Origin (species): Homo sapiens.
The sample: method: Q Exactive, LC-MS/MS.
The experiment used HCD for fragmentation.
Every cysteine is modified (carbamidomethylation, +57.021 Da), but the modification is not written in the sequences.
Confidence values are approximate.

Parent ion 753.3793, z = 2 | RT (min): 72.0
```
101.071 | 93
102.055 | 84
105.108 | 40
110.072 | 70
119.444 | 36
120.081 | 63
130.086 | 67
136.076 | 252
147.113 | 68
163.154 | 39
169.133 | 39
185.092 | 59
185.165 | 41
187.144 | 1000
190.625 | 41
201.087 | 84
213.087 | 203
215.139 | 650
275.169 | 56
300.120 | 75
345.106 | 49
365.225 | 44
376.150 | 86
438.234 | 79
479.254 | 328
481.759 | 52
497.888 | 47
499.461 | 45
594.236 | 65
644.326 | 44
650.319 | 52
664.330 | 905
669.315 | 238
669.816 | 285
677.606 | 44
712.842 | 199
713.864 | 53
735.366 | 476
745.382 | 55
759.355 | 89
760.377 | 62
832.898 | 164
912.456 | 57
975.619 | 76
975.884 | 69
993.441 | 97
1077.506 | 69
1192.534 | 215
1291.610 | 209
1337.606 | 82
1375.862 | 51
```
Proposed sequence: TLVDDNLAPEYQK, probability 99%
Modified residues: none
Monoisotopic mass: 1504.7409 Da
Bond coverage: 8 of 12
From protein: Ras GTPase-activating-like protein IQGAP2 (IQGAP2, Q13576)
Measured neutral mass: 1504.744 Da
Stretches of unproven order: T1-L2, D5-L7, P9-E10
Ion assignments: y1 at 147.113; y2 at 275.169; y3 at 438.234; y5 at 664.330; y6 at 735.366; y9 at 1077.506; y10 at 1192.534; y11 at 1291.610; b2 at 215.139; y1-NH3 at 130.086; a2 at 187.144; DDN internal at 345.106; imm(Q) at 101.071; imm(E) at 102.055; imm(Y) at 136.076